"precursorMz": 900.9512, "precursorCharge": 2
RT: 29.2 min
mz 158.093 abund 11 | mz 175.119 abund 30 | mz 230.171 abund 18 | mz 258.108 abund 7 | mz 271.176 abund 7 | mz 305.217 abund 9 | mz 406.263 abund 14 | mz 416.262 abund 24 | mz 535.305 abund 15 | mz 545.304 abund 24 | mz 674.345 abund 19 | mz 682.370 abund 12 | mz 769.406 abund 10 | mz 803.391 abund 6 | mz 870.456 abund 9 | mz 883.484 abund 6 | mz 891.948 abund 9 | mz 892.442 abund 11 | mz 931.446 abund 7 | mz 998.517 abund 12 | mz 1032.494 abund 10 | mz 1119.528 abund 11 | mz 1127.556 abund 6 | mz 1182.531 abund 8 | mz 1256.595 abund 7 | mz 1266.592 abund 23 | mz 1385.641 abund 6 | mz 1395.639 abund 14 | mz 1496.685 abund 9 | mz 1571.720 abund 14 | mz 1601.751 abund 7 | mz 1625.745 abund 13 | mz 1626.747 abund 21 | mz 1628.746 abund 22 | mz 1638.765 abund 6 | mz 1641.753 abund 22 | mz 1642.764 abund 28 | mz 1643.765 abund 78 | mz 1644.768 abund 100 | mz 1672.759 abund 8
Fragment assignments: [(158.093, "y1-NH3"), (175.119, "y1"), (258.108, "internal QE"), (271.176, "y2-NH3"), (305.217, "cleaved tag"), (406.263, "b1"), (416.262, "y3"), (535.305, "b2"), (545.304, "y4"), (674.345, "y5"), (682.370, "b3"), (769.406, "b4"), (803.391, "y6"), (870.456, "b5"), (891.948, "p-H2O 2+"), (892.442, "p-NH3 2+"), (931.446, "y7"), (998.517, "b6"), (1032.494, "y8"), (1119.528, "y9"), (1127.556, "b7"), (1256.595, "b8"), (1266.592, "y10"), (1385.641, "b9"), (1395.639, "y11"), (1496.685, "b10-NH3")]
Peptide candidates:
* (tmtpro)-TEFSTQEEEQLR	almost certain
Mods: a TMTpro tag on the N-terminus
Formula: C70[13C]7H122N18[15N]2O29
Share of listed intensity explained: 48%
Backbone bonds with an ion: 10 of 11
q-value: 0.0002
Protein match: Phytanoyl-CoA dioxygenase domain-containing protein 1 (PHYHD1, Q5SRE7)
Residues: 51-62
Organism: Homo sapiens
Order not fixed by the main ion series: Q10-L11

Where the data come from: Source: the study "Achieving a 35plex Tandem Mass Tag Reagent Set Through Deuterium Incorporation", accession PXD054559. The sample was prepared from Homo sapiens. The sample: material: cells. Digestion enzyme: trypsin. Ion dissociation was performed by HCD.